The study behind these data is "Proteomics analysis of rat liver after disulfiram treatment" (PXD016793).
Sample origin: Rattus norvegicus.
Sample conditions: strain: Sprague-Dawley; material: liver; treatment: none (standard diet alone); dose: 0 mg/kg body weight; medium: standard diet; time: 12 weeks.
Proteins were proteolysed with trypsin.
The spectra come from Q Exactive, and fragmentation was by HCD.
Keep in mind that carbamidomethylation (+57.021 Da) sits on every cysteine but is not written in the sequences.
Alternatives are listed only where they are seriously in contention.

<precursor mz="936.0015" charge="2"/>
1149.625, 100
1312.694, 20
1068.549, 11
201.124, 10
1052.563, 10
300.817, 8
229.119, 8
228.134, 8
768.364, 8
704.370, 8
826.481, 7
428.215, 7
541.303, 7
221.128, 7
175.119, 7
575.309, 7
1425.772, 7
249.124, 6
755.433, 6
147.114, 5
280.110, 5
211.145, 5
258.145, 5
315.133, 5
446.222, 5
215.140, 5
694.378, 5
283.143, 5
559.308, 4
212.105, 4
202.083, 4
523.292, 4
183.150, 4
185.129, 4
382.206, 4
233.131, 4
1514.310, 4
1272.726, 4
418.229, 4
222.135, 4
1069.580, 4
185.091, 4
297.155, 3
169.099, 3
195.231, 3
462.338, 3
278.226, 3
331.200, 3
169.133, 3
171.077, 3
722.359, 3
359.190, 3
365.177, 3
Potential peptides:
1. STSGLLYPPEAPELQIR	0.90
PTMs: none | Chemical formula: C84H135N21O27 | Calculated monoisotopic mass: 1869.9836 Da | Mass error: +2.6 ppm | Backbone bonds with an ion: 7 of 16 | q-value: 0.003 | Protein's organism: Rattus norvegicus | Measured neutral mass: 1869.988 Da
Fragment assignments:
- b2-H2O, 171.077
- y1, 175.119
- int SGL, 258.145
- b4-H2O, 315.133
- int TSGL, 359.190
- a5, 418.229
- b5-H2O, 428.215
- b5, 446.222
- b6-H2O, 541.303
- b6, 559.308
- y10²⁺, 575.309
- a7, 694.378
- b7-H2O, 704.370
- b7, 722.359
- y6, 755.433
- y7, 826.481
- y9, 1052.563
- y10, 1149.625
- y11, 1312.694
- y12, 1425.772